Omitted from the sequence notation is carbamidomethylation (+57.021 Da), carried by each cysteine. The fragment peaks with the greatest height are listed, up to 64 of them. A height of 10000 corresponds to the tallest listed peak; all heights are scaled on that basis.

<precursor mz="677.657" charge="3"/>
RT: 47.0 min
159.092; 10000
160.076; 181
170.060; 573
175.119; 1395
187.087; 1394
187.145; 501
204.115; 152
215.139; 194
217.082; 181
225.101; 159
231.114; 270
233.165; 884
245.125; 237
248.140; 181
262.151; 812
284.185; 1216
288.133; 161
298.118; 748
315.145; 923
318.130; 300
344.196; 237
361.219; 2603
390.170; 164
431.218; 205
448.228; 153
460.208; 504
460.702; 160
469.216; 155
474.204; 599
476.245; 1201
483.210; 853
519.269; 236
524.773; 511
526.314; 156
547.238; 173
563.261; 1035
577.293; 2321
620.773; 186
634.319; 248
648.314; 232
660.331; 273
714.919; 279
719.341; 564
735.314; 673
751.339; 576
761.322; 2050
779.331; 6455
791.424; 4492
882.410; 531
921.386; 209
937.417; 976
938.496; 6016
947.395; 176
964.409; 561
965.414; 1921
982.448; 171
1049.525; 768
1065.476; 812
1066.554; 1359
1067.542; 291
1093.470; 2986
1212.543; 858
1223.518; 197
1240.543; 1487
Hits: {"RGAYDDTWQFITTDVSR": "99%"}
Molecular formula: C89H131N25O30; Theoretical neutral mass: 2029.9494 Da; Explained intensity: 84%; Backbone bonds with an ion: 11 of 16; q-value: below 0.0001; Protein: Lipoprotein (MXAN_6574, Q1CY27); Measured neutral mass: 2029.949 Da
Assignments: 175.119 = y1; 262.151 = y2; 361.219 = y3; 476.245 = y4; 577.293 = y5; 791.424 = y7; 938.496 = y8; 1066.554 = y9; 448.228 = b4; 563.261 = b5; 779.331 = b7; 390.170 = b7^2+; 965.414 = b8; 483.210 = b8^2+; 1093.470 = b9; 547.238 = b9^2+; 1240.543 = b10; 620.773 = b10^2+; 245.125 = y2-NH3; 344.196 = y3-NH3; 660.331 = y6-H2O; 1049.525 = y9-NH3; 524.773 = y9-H2O^2+; 761.322 = b7-H2O; 947.395 = b8-H2O; 474.204 = b8-H2O^2+; 1223.518 = b10-NH3; 751.339 = a7; 937.417 = a8; 1065.476 = a9; 1212.543 = a10; 187.145 = int. IT-CO; 215.139 = int. IT; 217.082 = int. DT; 288.133 = int. TW; 315.145 = int. WQ; 318.130 = int. TTD; 159.092 = imm. W

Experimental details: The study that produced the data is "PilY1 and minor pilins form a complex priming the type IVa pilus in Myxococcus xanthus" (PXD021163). Source organism: Myxococcus xanthus DK 1622. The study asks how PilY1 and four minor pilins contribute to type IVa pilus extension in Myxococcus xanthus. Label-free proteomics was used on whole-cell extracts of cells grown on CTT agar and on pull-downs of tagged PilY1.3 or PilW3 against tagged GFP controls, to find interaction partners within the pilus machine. Digestion of the proteins employed trypsin. The measurements were made on Q Exactive.